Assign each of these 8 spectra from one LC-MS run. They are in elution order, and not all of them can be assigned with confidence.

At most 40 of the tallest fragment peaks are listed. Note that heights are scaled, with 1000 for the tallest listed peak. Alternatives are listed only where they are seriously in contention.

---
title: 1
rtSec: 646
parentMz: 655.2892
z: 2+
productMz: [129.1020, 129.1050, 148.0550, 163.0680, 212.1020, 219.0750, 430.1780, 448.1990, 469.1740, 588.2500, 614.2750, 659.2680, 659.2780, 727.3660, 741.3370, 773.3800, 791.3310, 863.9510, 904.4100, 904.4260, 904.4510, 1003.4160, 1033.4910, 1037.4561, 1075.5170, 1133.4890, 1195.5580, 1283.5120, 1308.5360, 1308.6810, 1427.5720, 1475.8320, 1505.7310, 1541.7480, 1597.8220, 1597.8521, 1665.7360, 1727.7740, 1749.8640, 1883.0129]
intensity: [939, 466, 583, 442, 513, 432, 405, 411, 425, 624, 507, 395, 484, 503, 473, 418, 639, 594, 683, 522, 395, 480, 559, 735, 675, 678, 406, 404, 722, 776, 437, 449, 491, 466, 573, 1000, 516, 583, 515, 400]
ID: SAAM(ox)AASANIENSG (prob. 0.90)
Mods: oxidation on M4 | Stretches of unproven order: S1-A5, A6-N9, S13-G14
What each peak is:
y2 163.07
b3-H2O 212.10
b5-H2O 430.18
b5 448.20
b7-H2O 588.25
b8-H2O 659.28
b9 791.33
b10 904.43
b11 1033.49
y12-H2O 1133.49

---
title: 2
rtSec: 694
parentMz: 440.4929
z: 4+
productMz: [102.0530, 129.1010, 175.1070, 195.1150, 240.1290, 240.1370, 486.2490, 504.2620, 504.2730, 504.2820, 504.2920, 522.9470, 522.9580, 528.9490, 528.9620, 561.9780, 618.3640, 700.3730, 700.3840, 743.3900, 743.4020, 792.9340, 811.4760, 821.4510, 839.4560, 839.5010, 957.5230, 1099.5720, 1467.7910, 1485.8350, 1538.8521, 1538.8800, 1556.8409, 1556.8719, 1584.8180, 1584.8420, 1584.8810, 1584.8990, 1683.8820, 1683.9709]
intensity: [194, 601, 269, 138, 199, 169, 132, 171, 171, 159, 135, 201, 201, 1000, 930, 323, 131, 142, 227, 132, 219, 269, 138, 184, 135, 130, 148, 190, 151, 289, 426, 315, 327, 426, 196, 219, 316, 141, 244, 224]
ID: EKKEQTIEIKEEVVG (prob. 0.90)
Mods: none | Stretches of unproven order: E1-I9, K10-E12
What each peak is:
a1 102.05
y2 175.11
b2-H2O 240.14
int. KEEV 486.25
b13+++ 528.95
b14+++ 561.98
b12++ 743.39
b13++ 792.93
b7-H2O 839.46
b9 1099.57
b12-H2O 1467.79
a13 1556.84
b13 1584.84
b14 1683.88

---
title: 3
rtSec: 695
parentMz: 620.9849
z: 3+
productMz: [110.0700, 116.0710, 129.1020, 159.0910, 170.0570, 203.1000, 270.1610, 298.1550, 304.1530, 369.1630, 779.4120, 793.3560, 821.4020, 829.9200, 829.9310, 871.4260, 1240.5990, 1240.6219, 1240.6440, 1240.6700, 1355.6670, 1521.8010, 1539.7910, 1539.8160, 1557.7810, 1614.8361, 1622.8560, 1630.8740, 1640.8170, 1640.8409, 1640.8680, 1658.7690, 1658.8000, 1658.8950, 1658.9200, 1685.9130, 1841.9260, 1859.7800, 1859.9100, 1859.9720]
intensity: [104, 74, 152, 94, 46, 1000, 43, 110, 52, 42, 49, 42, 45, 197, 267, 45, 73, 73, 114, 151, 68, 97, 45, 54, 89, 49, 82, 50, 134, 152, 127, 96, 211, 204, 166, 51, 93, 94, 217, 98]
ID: WKADSSPVKAGVETTTPS (prob. 0.60)
What each peak is:
imm(W) 159.09
y2 203.10
b2-NH3 298.16
y3 304.15
b15++ 779.41
b16-NH3++ 821.40
b16++ 829.92
b8 871.43
b13 1355.67
b15-H2O 1539.79
b15 1557.78
b16-H2O 1640.82
b16 1658.80

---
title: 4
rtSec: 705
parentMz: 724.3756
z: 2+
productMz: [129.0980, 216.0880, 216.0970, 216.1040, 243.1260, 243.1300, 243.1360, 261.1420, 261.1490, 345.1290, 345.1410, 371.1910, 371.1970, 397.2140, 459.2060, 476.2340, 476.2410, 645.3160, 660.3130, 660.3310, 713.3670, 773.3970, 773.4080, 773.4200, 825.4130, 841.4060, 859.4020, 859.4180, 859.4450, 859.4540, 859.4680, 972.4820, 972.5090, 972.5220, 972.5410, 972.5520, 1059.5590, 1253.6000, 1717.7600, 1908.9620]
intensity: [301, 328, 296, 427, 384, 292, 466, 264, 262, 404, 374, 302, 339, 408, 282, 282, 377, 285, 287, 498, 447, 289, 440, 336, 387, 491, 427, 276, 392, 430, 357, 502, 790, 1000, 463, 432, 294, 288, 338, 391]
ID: AQKSQSTQISQEL (prob. 0.90)
Mods: none | Stretches of unproven order: A1-Q8, E12-L13
What each peak is:
y2-H2O 243.14
y2 261.14
int. SQE 345.14
y3-H2O 371.19
b4-H2O 397.21
y4-NH3 459.21
y4 476.23
b7-H2O 713.37
b8-H2O 841.41
b8 859.42
b9 972.51
b10 1059.56

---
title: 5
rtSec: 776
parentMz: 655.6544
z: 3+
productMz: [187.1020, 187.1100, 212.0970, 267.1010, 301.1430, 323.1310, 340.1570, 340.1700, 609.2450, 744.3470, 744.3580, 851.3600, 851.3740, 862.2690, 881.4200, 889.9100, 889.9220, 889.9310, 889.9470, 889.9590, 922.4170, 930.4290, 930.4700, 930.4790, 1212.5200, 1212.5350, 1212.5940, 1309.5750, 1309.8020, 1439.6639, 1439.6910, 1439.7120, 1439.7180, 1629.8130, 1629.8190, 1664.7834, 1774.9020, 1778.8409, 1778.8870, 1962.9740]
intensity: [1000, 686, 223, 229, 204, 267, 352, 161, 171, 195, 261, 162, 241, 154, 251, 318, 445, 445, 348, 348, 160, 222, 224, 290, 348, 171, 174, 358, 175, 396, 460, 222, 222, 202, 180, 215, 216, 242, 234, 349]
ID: NPQPNGENAISARSDLNPA (prob. 0.90)
Mods: none | Stretches of unproven order: N1-P2, P4-N8, S11-L16, P18-A19
What each peak is:
y2 187.11
b2 212.10
y3 301.14
b3-NH3 323.13
b3 340.16
b8 851.36
b17-NH3++ 881.42
b17++ 889.92
b9 922.42
y9 930.47
b16 1664.78
b17 1778.84

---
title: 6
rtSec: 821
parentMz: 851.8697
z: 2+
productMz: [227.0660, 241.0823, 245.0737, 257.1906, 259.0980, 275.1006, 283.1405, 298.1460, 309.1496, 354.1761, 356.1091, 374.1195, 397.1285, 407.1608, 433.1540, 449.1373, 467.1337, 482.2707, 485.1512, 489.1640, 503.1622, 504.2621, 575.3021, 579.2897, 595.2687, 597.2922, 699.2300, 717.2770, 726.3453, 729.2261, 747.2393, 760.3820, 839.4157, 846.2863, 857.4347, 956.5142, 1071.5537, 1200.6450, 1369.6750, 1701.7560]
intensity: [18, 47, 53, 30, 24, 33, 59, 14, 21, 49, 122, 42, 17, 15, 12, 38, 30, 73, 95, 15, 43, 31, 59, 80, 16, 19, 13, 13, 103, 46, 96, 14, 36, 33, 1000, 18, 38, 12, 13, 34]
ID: EDEEEDVPGQAKDEL (prob. 0.99)
Mods: none | Stretches of unproven order: E1-D2, G9-Q10, K12-L15
What each peak is:
b2-H2O 227.07
b2 245.07
int. PGQ 283.14
int. PGQA 354.18
b3-H2O 356.11
b3 374.12
int. PGQAK 482.27
b4-H2O 485.15
b4 503.16
y4 504.26
y5 575.30
int. PGQAKD 597.29
b6-H2O 729.23
b6 747.24
y7 760.38
y8-H2O 839.42
b7 846.29
y8 857.43
y9 956.51
y10 1071.55

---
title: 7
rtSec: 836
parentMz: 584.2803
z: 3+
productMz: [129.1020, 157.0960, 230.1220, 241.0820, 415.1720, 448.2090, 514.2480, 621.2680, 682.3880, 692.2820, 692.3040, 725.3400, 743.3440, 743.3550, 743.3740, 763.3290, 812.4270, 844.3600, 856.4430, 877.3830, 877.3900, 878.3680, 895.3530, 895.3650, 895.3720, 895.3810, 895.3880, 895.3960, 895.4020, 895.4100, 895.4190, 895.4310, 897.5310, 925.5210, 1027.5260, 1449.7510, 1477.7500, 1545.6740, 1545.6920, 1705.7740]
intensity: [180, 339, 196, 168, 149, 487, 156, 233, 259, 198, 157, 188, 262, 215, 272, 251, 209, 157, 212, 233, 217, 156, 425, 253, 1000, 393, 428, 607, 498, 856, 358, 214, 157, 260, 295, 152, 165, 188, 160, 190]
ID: GVEEVTQIPQEEHAAN (prob. 0.90)
Mods: none | Stretches of unproven order: G1-V2, T6-Q7, P9-N16
What each peak is:
a2 129.10
b2 157.10
b4 415.17
y8++ 448.21
b5 514.25
int. PQEEH 621.27
int. PQEEHA 692.30
b7-H2O 725.34
b7 743.36
b8 856.44
y8-H2O 877.38
y8-NH3 878.37
y8 895.39

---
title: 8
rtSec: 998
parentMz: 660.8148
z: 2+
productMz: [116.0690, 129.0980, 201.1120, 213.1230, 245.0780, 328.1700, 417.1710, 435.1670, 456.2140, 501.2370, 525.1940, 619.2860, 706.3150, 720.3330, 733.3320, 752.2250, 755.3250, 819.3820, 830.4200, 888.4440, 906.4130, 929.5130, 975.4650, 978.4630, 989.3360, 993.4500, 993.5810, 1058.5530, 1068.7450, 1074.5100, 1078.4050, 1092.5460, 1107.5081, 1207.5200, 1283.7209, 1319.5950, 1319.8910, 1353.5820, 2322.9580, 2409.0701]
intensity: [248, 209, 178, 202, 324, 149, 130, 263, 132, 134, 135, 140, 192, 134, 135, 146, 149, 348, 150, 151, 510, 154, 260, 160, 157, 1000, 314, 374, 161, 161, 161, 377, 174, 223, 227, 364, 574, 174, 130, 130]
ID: LDVSSLSRAEED (prob. 0.99)
Mods: none | Stretches of unproven order: R8-A9, E11-D12
What each peak is:
y2-H2O 245.08
y5 619.29
y6 706.32
y7 819.38
y8-H2O 888.44
y8 906.41
b9 929.51
y9-H2O 975.47
y9 993.45
b10 1058.55
y10-H2O 1074.51
y10 1092.55
y11 1207.52

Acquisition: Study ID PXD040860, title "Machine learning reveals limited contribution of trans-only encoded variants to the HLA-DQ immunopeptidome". Sample origin: Homo sapiens. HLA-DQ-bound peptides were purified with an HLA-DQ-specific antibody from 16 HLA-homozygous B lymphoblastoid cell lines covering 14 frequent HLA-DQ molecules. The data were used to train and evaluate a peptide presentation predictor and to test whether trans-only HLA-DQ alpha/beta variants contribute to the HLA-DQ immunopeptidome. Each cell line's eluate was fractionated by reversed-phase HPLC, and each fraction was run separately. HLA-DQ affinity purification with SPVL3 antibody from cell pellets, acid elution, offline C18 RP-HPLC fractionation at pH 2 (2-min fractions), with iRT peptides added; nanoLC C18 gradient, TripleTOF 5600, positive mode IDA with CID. The sample: run type: fraction series; strain: IHW09031; material: HLA-homozygous B lymphoblastoid cells; medium: RPMI with 15% fetal bovine serum and sodium pyruvate; extract: HLA-DQ-bound peptides (SPVL3 antibody affinity eluate); fraction: RP-HPLC fraction 18. Data were acquired on peptides that had not been treated with a protease. For these measurements the instrument was TripleTOF 5600.